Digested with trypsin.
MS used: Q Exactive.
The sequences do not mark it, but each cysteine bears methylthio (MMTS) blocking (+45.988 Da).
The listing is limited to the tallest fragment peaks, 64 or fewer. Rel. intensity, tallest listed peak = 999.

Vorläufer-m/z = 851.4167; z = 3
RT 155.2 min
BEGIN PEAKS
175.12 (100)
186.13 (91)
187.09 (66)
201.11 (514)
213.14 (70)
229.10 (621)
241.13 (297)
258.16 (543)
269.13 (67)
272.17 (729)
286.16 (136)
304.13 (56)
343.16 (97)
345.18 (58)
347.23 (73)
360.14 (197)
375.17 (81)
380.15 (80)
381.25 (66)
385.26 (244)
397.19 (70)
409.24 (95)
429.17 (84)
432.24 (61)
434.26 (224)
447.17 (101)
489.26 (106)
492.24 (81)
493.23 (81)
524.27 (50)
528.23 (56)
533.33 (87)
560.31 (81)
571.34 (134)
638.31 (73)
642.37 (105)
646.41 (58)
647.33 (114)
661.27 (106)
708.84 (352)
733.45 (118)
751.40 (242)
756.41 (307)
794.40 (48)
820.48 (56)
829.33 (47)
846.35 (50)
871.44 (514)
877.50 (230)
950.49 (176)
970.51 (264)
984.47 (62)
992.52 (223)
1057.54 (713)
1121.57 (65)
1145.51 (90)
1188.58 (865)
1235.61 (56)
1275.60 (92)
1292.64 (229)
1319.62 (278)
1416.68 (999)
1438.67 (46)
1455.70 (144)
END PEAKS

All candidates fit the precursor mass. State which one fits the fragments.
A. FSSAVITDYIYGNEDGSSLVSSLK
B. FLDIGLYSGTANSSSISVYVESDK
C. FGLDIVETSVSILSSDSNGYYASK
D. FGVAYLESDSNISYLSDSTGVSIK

Candidate A, FSSAVITDYIYGNEDGSSLVSSLK. Matched b and y ions: 14 for A, 1 for B, 0 for C and 1 for D.

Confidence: 0.99
Ion assignments:
258.16	y5-H2O++
304.13	b3-H2O
345.18	int(SSAV)
347.23	y3
375.17	b4-H2O
380.15	int(TDY)
434.26	y4
492.24	b5
493.23	int(ITDY)
533.33	y5
638.31	y13-NH3++
646.41	y6
733.45	y7
820.48	y8
877.50	y9
984.47	b9
992.52	y10
1121.57	y11
1235.61	y12
1275.60	y13-NH3
1292.64	y13
1438.67	y14-NH3
1455.70	y14